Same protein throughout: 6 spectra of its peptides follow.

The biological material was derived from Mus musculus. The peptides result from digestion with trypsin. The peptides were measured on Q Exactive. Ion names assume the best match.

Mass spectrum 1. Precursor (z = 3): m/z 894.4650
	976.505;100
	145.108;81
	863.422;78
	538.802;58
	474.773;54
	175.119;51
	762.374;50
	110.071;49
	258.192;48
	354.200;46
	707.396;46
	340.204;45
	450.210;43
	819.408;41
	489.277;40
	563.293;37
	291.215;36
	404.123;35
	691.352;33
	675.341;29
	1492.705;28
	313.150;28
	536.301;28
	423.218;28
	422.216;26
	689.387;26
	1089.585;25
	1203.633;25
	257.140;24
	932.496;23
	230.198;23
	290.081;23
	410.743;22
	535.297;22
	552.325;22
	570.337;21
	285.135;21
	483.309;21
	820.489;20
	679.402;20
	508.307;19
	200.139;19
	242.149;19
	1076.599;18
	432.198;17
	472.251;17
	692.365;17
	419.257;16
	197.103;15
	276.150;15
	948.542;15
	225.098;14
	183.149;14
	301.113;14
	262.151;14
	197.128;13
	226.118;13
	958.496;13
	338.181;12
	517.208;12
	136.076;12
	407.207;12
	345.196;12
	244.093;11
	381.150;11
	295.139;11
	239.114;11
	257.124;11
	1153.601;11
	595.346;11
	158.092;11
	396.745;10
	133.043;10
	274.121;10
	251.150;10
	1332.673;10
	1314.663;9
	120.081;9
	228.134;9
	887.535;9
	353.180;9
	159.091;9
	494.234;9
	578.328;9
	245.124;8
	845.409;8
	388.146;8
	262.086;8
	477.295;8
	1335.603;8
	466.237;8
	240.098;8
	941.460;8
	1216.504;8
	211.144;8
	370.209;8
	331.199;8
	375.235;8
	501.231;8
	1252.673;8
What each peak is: 175.119 -> y1 +R, 262.151 -> y2 +S, 375.235 -> y3 +L, 489.277 -> y4 +N, 675.341 -> y6 +GE, 762.374 -> y7 +S, 863.422 -> y8 +T, 976.505 -> y9 +L, 1089.585 -> y10 +I, 1203.633 -> y11 +N, 1332.673 -> y12 +E, 1492.705 -> y13 +C(+57.02), 258.192 -> b1 +(+144.10)-I, 483.309 -> b3 +PQ, 570.337 -> b4 +S, 707.396 -> b5 +H, 354.200 -> b5++, 410.743 -> b6++ +I, 948.542 -> b7 +Q, 474.773 -> b7++, 1076.599 -> b8 +Q, 538.802 -> b8++, 595.346 -> b9++ +I, 158.092 -> y1-NH3, 245.124 -> y2-NH3, 472.251 -> y4-NH3, 845.409 -> y8-H2O, 958.496 -> y9-H2O, 1314.663 -> y12-H2O, 552.325 -> b4-H2O, 689.387 -> b5-H2O, 345.196 -> b5-H2O++, 230.198 -> a1, 679.402 -> a5, 197.103 -> SH-CO internal, 200.139 -> NI-CO internal, 225.098 -> SH internal, 226.118 -> PQ internal, 228.134 -> NI internal, 242.149 -> IQ internal, 244.093 -> EN internal, 251.150 -> HI internal, 257.124 -> QQ internal, 262.086 -> C(+57.02)E-CO internal, 274.121 -> IC(+57.02) internal, 290.081 -> C(+57.02)E internal, 295.139 -> PQS-H2O internal, 301.113 -> GEN internal, 313.150 -> PQS internal, 338.181 -> SHI internal, 370.209 -> IQQ internal, 388.146 -> SGEN internal, 404.123 -> C(+57.02)EN internal, 450.210 -> PQSH internal, 517.208 -> IC(+57.02)EN internal, 563.293 -> PQSHI internal, 691.352 -> PQSHIQ internal, 110.071 -> imm. H, 133.043 -> imm. C(cam), 145.108 -> whole tag
Best candidate: (+144.10)-IPQSHIQQIC(+57.02)ENILTSGENLSR
Est. probability: 0.99

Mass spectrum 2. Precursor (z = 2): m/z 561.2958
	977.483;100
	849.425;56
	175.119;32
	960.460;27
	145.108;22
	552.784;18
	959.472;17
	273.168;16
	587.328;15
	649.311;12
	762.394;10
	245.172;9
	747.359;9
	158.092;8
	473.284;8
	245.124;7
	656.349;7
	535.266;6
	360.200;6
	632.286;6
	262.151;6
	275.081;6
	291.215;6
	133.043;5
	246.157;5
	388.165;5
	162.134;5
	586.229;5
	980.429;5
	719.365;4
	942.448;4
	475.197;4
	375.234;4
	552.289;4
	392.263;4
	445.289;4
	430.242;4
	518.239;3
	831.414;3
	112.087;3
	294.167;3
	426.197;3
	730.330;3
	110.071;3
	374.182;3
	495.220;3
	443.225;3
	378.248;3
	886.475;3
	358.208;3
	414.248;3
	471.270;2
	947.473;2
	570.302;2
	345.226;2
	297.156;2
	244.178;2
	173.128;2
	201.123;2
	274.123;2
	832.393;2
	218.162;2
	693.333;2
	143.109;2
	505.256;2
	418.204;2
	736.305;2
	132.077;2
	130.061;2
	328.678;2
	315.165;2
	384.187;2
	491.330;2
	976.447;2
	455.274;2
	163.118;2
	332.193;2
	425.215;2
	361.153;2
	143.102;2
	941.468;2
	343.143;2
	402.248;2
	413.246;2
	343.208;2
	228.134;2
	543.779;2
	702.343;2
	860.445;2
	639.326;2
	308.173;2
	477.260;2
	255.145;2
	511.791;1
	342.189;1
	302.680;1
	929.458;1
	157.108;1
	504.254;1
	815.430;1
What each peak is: 175.119 -> y1 +R, 262.151 -> y2 +S, 375.234 -> y3 +L, 535.266 -> y4 +C(+57.02), 649.311 -> y5 +N, 762.394 -> y6 +L, 849.425 -> y7 +S, 425.215 -> y7++, 273.168 -> b1 +(+144.10)-Q, 360.200 -> b2 +S, 473.284 -> b3 +L, 587.328 -> b4 +N, 747.359 -> b5 +C(+57.02), 860.445 -> b6 +L, 947.473 -> b7 +S, 157.108 -> y1-H2O, 158.092 -> y1-NH3, 245.124 -> y2-NH3, 358.208 -> y3-NH3, 518.239 -> y4-NH3, 632.286 -> y5-NH3, 831.414 -> y7-H2O, 832.393 -> y7-NH3, 342.189 -> b2-H2O, 455.274 -> b3-H2O, 570.302 -> b4-NH3, 730.330 -> b5-NH3, 929.458 -> b7-H2O, 245.172 -> a1, 445.289 -> a3, 719.365 -> a5, 552.289 -> p-H2O++, 552.784 -> p-NH3++, 173.128 -> SL-CO internal, 201.123 -> SL internal, 228.134 -> LN internal, 274.123 -> C(+57.02)L internal, 275.081 -> NC(+57.02) internal, 297.156 -> SLN-H2O internal, 315.165 -> SLN internal, 343.143 -> C(+57.02)LS-H2O internal, 361.153 -> C(+57.02)LS internal, 388.165 -> LNC(+57.02) internal, 475.197 -> SLNC(+57.02) internal, 112.087 -> imm. R-NH3, 133.043 -> imm. C(cam), 145.108 -> whole tag
Best candidate: (+144.10)-QSLNC(+57.02)LSR
Est. probability: 0.99

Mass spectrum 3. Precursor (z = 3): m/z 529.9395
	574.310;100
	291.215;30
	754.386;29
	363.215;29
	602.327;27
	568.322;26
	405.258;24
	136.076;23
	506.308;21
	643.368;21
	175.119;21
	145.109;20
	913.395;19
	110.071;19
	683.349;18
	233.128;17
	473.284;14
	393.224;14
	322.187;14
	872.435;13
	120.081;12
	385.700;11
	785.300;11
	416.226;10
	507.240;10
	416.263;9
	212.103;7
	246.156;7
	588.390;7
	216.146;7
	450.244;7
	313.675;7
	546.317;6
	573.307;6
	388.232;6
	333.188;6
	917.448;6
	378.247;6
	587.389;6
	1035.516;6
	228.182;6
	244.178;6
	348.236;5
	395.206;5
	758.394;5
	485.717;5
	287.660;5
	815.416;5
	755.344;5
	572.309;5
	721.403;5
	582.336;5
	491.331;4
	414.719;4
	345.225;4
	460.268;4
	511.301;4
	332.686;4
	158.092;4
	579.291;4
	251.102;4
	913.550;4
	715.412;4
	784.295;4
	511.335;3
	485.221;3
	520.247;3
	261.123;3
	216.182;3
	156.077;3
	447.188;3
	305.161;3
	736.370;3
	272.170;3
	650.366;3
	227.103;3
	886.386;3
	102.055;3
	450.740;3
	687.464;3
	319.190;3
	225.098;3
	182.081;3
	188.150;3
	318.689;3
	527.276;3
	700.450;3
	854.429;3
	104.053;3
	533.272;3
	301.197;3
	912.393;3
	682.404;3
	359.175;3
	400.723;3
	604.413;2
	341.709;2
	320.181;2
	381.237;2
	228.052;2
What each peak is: 291.215 -> y1 +K(+144.10), 405.258 -> y2 +N, 568.322 -> y3 +Y, 683.349 -> y4 +D, 754.386 -> y5 +A, 917.448 -> y6 +Y, 216.146 -> b1 +(+144.10)-A, 363.215 -> b2 +F, 460.268 -> b3 +P, 574.310 -> b4 +N, 388.232 -> y2-NH3, 736.370 -> y5-H2O, 188.150 -> a1, 546.317 -> a4, 447.188 -> PYAD internal, 120.081 -> imm. F, 136.076 -> imm. Y, 145.109 -> whole tag
Best candidate: (+144.10)-AFPNPYADYNK(+144.10)
Est. probability: 0.99

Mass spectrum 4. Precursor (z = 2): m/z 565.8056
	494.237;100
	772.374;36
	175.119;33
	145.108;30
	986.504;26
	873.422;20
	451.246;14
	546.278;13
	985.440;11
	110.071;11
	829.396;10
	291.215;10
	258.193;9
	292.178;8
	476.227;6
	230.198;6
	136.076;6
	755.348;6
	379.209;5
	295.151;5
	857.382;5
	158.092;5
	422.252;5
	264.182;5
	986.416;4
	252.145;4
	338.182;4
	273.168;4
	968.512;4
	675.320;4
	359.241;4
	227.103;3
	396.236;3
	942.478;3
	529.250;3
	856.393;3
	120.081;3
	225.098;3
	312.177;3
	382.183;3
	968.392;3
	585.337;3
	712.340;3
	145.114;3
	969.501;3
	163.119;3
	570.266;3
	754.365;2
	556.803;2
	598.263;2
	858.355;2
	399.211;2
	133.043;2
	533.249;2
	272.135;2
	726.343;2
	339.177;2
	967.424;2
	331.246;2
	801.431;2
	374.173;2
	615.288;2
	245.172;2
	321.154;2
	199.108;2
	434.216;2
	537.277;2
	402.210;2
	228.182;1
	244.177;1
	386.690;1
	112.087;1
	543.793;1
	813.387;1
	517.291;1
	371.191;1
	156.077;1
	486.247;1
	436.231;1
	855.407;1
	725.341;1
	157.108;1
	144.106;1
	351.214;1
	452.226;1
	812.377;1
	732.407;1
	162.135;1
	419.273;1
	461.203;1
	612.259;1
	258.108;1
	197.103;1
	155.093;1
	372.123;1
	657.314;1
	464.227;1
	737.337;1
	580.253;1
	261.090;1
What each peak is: 175.119 -> y1 +R, 312.177 -> y2 +H, 399.211 -> y3 +S, 546.278 -> y4 +F, 675.320 -> y5 +E, 772.374 -> y6 +P, 386.690 -> y6++, 873.422 -> y7 +T, 258.193 -> b1 +(+144.10)-L, 359.241 -> b2 +T, 585.337 -> b4 +PE, 732.407 -> b5 +F, 157.108 -> y1-H2O, 158.092 -> y1-NH3, 295.151 -> y2-NH3, 382.183 -> y3-NH3, 529.250 -> y4-NH3, 657.314 -> y5-H2O, 754.365 -> y6-H2O, 755.348 -> y6-NH3, 855.407 -> y7-H2O, 856.393 -> y7-NH3, 801.431 -> b6-H2O, 230.198 -> a1, 331.246 -> a2, 556.803 -> p-H2O++, 374.173 -> PEF internal, 461.203 -> PEFS internal, 598.263 -> PEFSH internal, 110.071 -> imm. H, 112.087 -> imm. R-NH3, 120.081 -> imm. F, 145.108 -> whole tag
Best candidate: (+144.10)-LTPEFSHR
Est. probability: 0.99

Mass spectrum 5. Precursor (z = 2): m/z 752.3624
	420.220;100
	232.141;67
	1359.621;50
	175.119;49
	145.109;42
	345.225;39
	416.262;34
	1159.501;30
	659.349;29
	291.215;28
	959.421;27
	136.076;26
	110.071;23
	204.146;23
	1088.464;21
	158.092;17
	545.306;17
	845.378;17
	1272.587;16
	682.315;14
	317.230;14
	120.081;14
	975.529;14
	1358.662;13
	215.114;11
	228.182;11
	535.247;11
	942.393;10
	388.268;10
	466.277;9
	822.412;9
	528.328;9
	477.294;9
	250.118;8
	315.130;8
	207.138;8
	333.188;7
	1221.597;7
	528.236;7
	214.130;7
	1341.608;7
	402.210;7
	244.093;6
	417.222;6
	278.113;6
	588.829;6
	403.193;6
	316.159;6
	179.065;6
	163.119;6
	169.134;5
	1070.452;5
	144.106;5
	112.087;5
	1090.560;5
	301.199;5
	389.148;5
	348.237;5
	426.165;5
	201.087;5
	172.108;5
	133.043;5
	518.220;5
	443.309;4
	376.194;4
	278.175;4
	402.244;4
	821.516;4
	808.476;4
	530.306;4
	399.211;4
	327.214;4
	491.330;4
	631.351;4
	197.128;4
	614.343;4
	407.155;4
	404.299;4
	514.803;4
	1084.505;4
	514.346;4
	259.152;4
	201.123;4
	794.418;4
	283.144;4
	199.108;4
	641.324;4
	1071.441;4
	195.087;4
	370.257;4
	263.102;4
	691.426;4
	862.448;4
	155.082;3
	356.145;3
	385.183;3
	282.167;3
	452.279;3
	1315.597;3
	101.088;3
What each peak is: 175.119 -> y1 +R, 333.188 -> y3 +TG, 420.220 -> y4 +S, 535.247 -> y5 +D, 682.315 -> y6 +F, 845.378 -> y7 +Y, 959.421 -> y8 +N, 1088.464 -> y9 +E, 1159.501 -> y10 +A, 232.141 -> b1 +(+144.10)-S, 345.225 -> b2 +L, 416.262 -> b3 +A, 545.306 -> b4 +E, 659.349 -> b5 +N, 822.412 -> b6 +Y, 1084.505 -> b8 +FD, 1272.587 -> b10 +ST, 158.092 -> y1-NH3, 214.130 -> y2-H2O, 215.114 -> y2-NH3, 316.159 -> y3-NH3, 402.210 -> y4-H2O, 403.193 -> y4-NH3, 518.220 -> y5-NH3, 942.393 -> y8-NH3, 1070.452 -> y9-H2O, 1071.441 -> y9-NH3, 327.214 -> b2-H2O, 204.146 -> a1, 317.230 -> a2, 388.268 -> a3, 631.351 -> a5, 794.418 -> a6, 201.087 -> AE internal, 244.093 -> EN internal, 250.118 -> NY-CO internal, 263.102 -> FD internal, 278.113 -> NY internal, 315.130 -> AEN internal, 389.148 -> ENY-H2O internal, 407.155 -> ENY internal, 426.165 -> YFD internal, 112.087 -> imm. R-NH3, 120.081 -> imm. F, 136.076 -> imm. Y, 145.109 -> whole tag
Best candidate: (+144.10)-SLAENYFDSTGR
Est. probability: 0.99

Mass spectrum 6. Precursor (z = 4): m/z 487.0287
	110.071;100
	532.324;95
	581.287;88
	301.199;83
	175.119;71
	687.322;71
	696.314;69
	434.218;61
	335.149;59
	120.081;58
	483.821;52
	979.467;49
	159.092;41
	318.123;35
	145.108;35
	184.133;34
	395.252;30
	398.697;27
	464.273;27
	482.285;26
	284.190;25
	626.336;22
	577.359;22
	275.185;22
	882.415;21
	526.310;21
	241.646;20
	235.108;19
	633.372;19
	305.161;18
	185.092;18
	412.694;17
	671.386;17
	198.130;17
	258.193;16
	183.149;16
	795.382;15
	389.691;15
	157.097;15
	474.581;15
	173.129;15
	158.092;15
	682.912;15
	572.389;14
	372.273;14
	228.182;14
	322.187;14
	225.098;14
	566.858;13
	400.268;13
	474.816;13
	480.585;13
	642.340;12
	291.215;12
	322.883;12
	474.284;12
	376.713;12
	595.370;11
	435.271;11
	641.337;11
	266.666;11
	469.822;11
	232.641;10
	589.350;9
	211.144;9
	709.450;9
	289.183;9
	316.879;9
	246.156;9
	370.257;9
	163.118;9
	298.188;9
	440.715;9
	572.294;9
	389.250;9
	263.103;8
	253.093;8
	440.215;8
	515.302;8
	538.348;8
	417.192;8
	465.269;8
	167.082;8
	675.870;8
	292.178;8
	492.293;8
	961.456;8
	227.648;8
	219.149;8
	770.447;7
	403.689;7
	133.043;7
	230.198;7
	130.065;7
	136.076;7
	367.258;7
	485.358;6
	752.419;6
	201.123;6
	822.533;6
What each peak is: 175.119 -> y1 +R, 335.149 -> y2 +C(+57.02), 434.218 -> y3 +V, 581.287 -> y4 +F, 696.314 -> y5 +D, 795.382 -> y6 +V, 882.415 -> y7 +S, 979.467 -> y8 +P, 626.336 -> y9++ +K(+144.10), 675.870 -> y10++ +V, 258.193 -> b1 +(+144.10)-L, 395.252 -> b2 +H, 198.130 -> b2++, 482.285 -> b3 +S, 241.646 -> b3++, 595.370 -> b4 +L, 298.188 -> b4++, 483.821 -> b6++ +VK(+144.10), 322.883 -> b6+++, 682.912 -> b10++, 158.092 -> y1-NH3, 318.123 -> y2-NH3, 417.192 -> y3-NH3, 961.456 -> y8-H2O, 464.273 -> b3-H2O, 232.641 -> b3-H2O++, 577.359 -> b4-H2O, 289.183 -> b4-H2O++, 474.816 -> b6-H2O++, 566.858 -> b8-H2O++, 230.198 -> a1, 367.258 -> a2, 157.097 -> PS-CO internal, 167.082 -> PS-H2O internal, 173.129 -> SL-CO internal, 185.092 -> PS internal, 201.123 -> SL internal, 225.098 -> HS internal, 235.108 -> DF-CO internal, 263.103 -> DF internal, 370.257 -> K(+144.10)P internal, 372.273 -> VK(+144.10) internal, 485.358 -> LVK(+144.10) internal, 572.389 -> SLVK(+144.10) internal, 110.071 -> imm. H, 120.081 -> imm. F, 133.043 -> imm. C(cam), 145.108 -> whole tag
Best candidate: (+144.10)-LHSLVK(+144.10)PSVDFVC(+57.02)R
Est. probability: 0.99

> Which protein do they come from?
Glutathione S-transferase LANCL1 (Lancl1, O89112).

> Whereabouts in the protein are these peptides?
AFPNPYADYNK (5-15), SLAENYFDSTGR (16-27), LTPEFSHR (28-35), QSLNCLSR (94-101), IPQSHIQQICENILTSGENLSR (174-195), LHSLVKPSVDFVCR (240-253).

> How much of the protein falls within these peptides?
19% coverage, from 75 of 399 residues.